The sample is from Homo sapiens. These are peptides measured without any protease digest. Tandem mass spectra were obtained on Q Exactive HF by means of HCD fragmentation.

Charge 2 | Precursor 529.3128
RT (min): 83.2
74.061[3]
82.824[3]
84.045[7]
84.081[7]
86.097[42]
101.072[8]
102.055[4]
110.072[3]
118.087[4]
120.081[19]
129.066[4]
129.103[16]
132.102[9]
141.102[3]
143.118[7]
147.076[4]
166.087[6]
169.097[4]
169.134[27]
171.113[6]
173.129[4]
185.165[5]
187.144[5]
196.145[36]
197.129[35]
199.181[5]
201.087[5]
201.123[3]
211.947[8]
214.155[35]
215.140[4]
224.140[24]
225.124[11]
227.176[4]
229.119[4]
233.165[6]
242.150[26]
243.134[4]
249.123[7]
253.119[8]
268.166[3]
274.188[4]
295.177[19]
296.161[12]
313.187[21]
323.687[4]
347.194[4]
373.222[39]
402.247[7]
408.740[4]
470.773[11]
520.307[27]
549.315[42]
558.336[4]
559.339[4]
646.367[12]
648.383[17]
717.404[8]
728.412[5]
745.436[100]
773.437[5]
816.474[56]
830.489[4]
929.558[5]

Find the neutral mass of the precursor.
By the relation M = (m/z − 1.00728) × 2, M is 1056.611 Da.

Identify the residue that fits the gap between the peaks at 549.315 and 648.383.
The residue matching the gap of 99.068 is valine (V), residue mass 99.068.

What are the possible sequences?
QLAPVFQRV
Assignment confidence: confident

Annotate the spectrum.
118.09 y1; 274.19 y2; 402.25 y3; 549.32 y4; 648.38 y5; 745.44 y6; 373.22 y6(2+); 816.47 y7; 408.74 y7(2+); 929.56 y8; 242.15 b2; 313.19 b3; 470.77 b8(2+); 728.41 y6-NH3; 224.14 b2-H2O; 225.12 b2-NH3; 295.18 b3-H2O; 296.16 b3-NH3; 101.07 a1; 214.16 a2; 520.31 precursor-H2O(2+); 141.10 internal AP-CO; 169.10 internal AP; 169.13 internal PV-CO; 197.13 internal PV; 268.17 internal APV; 84.05 immonium Q-NH3; 86.10 immonium L/I; 120.08 immonium F